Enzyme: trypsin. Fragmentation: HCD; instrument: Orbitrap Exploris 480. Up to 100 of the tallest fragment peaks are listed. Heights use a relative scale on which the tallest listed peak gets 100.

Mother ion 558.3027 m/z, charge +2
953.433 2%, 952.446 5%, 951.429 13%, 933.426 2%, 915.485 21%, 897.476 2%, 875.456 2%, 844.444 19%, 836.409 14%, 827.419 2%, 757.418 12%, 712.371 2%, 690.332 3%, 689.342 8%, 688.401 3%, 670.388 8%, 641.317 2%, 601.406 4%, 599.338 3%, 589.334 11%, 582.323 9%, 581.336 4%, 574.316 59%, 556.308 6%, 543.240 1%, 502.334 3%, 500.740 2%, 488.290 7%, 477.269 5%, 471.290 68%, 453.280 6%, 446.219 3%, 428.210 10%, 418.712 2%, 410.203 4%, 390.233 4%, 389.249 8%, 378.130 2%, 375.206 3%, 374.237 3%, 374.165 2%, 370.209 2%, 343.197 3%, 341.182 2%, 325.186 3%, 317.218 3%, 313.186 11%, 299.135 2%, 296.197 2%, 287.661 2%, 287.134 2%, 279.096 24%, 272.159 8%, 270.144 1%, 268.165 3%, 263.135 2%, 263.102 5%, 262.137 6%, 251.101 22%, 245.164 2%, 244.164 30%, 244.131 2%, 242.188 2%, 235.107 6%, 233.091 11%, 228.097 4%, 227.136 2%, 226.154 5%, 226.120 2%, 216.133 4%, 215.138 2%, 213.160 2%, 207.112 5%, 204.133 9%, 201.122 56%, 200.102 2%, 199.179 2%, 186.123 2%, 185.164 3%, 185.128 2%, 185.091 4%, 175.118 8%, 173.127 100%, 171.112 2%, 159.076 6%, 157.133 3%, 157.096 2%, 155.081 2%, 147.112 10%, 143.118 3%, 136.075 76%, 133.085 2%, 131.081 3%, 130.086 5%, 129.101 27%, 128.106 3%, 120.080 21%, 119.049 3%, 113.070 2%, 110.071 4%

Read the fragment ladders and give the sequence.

With m/z 558.3027 and charge 2+, the precursor has a neutral mass of 1114.591 Da.

y ladder (C-terminus first), start = water + proton (19.018):
y1 147.112: +128.094 = K
y2 204.133: +57.021 = G
y3 317.218: +113.085 = L/I
y4 374.237: +57.019 = G
y5 471.290: +97.053 = P
y7 670.388: +199.098 = maybe A + Q; order not shown
y8 757.418: +87.030 = S
y9 844.444: +87.026 = S
y10 915.485: +71.041 = A
Last y ion to MH+: 200.11 = maybe L/I + S, or T + V; order not shown

b ladder, read from the N-terminal end, beginning with a proton (1.007):
b2 201.122: +200.115 = maybe L/I + S, or T + V; order not shown
b3 272.159: +71.037 = A
b5 446.219: +174.060 = maybe A + C, or S + S; order not shown

Sequence with mass gaps: [gap 200.115]ASS[gap 199.098]PGLGK. Mass does not tell L from I, so L stands for either.

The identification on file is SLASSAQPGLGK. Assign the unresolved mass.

200.115 Da is SL, whose residues add up to 200.116.
199.098 Da is AQ, whose residues add up to 199.096.
Peptide mass: 1114.598 Da (calculated).

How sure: 0.99
Fragment assignments: 129.101 = y1-H2O, 130.086 = y1-NH3, 131.081 = internal AS-CO, 143.118 = internal GL-CO, 147.112 = y1, 155.081 = internal PG, 157.133 = internal LA-CO, 159.076 = internal AS, 171.112 = internal GL, 173.127 = a2, 185.128 = internal LA, 186.123 = y2-H2O, 200.102 = internal AQ, 201.122 = b2, 204.133 = y2, 244.164 = a3, 268.165 = internal PGL, 272.159 = b3, 287.134 = internal SAQ, 317.218 = y3, 325.186 = internal PGLG, 341.182 = b4-H2O, 370.209 = y8-H2O++, 374.165 = internal SSAQ, 374.237 = y4, 428.210 = b5-H2O, 446.219 = b5, 471.290 = y5, 582.323 = y6-NH3, 670.388 = y7, 757.418 = y8, 827.419 = y9-NH3, 844.444 = y9, 897.476 = y10-H2O, 915.485 = y10